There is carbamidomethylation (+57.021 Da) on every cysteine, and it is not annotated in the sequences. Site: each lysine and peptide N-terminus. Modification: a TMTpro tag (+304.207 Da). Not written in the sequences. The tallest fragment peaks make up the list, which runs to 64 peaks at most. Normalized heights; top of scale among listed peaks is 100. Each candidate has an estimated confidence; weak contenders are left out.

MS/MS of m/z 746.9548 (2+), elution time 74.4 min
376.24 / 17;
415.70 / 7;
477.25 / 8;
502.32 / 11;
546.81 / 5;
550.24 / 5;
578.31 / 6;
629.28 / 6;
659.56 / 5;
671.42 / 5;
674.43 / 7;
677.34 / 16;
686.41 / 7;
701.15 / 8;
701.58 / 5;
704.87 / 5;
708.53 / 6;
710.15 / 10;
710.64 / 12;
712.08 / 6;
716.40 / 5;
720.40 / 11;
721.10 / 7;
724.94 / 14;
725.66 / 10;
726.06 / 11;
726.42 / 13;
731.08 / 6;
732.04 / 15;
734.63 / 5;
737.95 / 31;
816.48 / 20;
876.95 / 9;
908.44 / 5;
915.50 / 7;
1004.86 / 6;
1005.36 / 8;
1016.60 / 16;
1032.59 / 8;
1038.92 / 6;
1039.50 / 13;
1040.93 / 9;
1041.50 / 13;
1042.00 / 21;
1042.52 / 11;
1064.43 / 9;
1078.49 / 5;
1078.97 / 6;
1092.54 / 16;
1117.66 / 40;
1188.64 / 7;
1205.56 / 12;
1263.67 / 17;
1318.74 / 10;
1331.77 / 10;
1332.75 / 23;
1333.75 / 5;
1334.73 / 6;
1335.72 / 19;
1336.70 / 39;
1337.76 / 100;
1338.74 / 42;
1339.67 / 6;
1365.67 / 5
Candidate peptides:
1. ATTVSGSIALLR (near certain, 99%)
Chemical formula: C59[13C]7H118N16[15N]2O20
Precursor mass error: +0.3 ppm
Share of listed intensity explained: 26%
Bonds covered: 8 of 11
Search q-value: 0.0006
Order taken from the database: S5-S7, I8-A9
Fragment matches: 816.48 -> y8, 915.50 -> y9, 1016.60 -> y10, 1117.66 -> y11, 376.24 -> b1, 477.25 -> b2, 578.31 -> b3, 677.34 -> b4, 908.44 -> b7, 1092.54 -> b9, 1205.56 -> b10, 1318.74 -> b11, 1188.64 -> b10-NH3, 737.95 -> prec-H2O^2+

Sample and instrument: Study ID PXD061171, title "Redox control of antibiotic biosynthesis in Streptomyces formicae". Sample: Streptomyces formicae. Sample conditions: material: whole-cell biomass; medium: SFM agar; time: 5 days growth. Enzymatic digestion was performed using trypsin. For these measurements the instrument was Orbitrap Eclipse and fragmentation was done by CID. The fragment scans are low resolution (about ±0.5 m/z).